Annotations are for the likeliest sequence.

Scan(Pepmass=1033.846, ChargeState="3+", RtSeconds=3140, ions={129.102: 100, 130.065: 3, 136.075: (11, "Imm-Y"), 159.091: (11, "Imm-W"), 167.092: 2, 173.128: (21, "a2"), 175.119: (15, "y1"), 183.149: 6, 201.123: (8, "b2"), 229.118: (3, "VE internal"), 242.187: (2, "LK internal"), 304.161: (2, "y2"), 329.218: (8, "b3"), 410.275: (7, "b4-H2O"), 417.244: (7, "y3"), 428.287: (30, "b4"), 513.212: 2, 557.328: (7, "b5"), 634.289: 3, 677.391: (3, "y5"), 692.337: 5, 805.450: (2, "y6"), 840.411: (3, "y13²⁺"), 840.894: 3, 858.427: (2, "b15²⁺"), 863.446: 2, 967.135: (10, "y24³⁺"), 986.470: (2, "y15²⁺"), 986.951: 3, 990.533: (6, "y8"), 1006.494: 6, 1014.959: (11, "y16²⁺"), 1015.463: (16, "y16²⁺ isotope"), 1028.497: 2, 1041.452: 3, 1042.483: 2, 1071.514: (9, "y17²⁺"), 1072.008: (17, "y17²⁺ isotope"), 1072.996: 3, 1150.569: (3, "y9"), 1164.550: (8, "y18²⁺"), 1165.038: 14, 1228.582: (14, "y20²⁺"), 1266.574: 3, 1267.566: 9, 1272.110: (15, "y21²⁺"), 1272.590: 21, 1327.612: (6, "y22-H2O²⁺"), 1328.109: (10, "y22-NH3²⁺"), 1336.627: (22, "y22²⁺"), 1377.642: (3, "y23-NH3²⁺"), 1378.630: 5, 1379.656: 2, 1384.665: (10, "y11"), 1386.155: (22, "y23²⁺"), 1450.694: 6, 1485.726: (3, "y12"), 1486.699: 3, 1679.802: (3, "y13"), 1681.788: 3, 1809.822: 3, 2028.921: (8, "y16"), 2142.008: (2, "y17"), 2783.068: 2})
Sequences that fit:
1. SLKVESGAWIGYEH[+57.0215]TSFC[+57.0215]GQQFILER 0.90
Molecular formula: C139H207N37O42S
Theoretical neutral mass: 3098.4920 Da
Cleavages seen: 19 of 25
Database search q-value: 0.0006
Neutral mass: 3098.516 Da

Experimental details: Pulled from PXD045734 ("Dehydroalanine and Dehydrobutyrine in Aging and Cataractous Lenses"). The sample material stems from Homo sapiens. The sample: material: lens fiber cells; extract: urea-insoluble fraction; lens region: outer nucleus. enzyme=trypsin. Data were collected with HCD fragmentation on Q Exactive.